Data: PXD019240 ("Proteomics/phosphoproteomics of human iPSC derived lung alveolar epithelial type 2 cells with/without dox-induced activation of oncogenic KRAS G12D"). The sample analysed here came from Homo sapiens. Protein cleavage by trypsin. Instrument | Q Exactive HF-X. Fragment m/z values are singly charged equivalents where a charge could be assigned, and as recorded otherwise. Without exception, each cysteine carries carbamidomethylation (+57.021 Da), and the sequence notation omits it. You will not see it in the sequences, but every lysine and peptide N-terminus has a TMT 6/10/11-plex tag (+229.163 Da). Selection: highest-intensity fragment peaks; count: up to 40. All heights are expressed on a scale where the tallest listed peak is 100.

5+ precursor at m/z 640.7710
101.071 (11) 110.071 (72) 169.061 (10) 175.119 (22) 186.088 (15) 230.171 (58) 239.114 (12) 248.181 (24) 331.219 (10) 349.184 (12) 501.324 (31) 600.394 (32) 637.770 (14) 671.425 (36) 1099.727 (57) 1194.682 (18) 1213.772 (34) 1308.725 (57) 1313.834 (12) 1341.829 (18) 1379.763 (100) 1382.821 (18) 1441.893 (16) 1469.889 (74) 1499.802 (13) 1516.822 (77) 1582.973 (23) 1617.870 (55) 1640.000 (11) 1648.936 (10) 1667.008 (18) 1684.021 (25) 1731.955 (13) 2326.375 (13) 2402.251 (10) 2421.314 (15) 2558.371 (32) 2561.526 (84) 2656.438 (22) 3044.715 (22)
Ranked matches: {"TIGVAAKNQQITHANNTVSNFKR": "near certain, 99%"}
Formula: C131[13C]12H238N39[15N]3O40
Monoisotopic mass: 3198.8194 Da
Precursor error: -0.2 ppm
Backbone bonds with an ion: 14 of 22
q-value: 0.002
Organism: Homo sapiens
Measured neutral mass: 3198.819 Da
Stretches of unproven order: I2-G3, A6-K7, N16-K22
Ion assignments: 175.119 -> y1, 1194.682 -> y8, 1308.725 -> y9, 1379.763 -> y10, 1516.822 -> y11, 1617.870 -> y12, 331.219 -> b1, 501.324 -> b3, 600.394 -> b4, 671.425 -> b5, 1099.727 -> b7, 1213.772 -> b8, 1341.829 -> b9, 1469.889 -> b10, 1582.973 -> b11, 1684.021 -> b12, 1499.802 -> y11-NH3, 1667.008 -> b12-NH3, 1313.834 -> a9, 1441.893 -> a10, 186.088 -> int. AN, 239.114 -> int. TH, 101.071 -> immonium Q, 110.071 -> immonium H, 230.171 -> intact tag